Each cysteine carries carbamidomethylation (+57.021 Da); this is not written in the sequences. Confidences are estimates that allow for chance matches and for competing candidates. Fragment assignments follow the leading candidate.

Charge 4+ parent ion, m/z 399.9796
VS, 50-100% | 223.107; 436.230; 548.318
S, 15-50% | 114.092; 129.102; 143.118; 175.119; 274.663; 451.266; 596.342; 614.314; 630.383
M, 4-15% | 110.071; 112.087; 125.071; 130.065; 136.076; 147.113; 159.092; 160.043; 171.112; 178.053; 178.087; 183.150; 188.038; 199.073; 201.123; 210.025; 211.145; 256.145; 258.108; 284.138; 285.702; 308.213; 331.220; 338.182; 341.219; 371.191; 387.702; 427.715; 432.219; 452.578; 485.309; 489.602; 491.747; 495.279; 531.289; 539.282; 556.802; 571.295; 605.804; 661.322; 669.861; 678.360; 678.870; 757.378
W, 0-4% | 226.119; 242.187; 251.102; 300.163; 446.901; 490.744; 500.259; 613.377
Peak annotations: y1-18 129.10 | y1 147.11 | b2 242.19 | y12^3 452.58 | b4 485.31 | y9-17^2 491.75 | y13^3 495.28 | y9^2 500.26 | y10^2 556.80 | y12^2 678.36
Best hit: LKDKLDGKPDDKPK
Confidence: 90%
Molecular formula: C70H121N19O23; Matched intensity: 14%; Cleavages seen: 5 of 13; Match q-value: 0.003; Precursor neutral mass: 1595.889 Da; Order not shown by the fragments: D3-K4, D6-P13

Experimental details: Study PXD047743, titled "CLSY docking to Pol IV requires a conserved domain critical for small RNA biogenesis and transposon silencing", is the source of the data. Sample origin: Arabidopsis thaliana. Sample details: material: flowers, immunoprecipitated. Proteolysis: trypsin. Instrument: Q Exactive.